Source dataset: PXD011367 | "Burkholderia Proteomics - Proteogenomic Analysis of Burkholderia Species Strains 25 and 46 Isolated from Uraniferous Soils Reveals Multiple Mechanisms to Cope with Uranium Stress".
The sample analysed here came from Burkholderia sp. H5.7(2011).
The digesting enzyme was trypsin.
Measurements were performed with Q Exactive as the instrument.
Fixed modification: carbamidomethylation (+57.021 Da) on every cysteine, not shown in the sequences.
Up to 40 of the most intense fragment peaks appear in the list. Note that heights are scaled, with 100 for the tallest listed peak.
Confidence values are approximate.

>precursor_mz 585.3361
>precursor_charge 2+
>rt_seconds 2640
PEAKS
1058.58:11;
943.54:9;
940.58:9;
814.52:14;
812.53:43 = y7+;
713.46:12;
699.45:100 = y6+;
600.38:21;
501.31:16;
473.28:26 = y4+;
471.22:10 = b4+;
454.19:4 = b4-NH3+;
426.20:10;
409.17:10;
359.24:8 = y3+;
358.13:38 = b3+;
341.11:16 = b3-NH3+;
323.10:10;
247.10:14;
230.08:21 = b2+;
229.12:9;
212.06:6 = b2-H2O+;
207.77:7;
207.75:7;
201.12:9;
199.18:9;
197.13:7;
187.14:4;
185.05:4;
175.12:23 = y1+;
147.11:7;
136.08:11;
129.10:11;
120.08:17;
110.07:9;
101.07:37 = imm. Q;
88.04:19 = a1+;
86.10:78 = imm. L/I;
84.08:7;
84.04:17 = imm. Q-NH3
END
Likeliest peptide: DNQILLNALR
Estimated confidence: confident
Elemental formula: C50H88N16O16
Intensity explained: 64%
Bond coverage: 6 of 9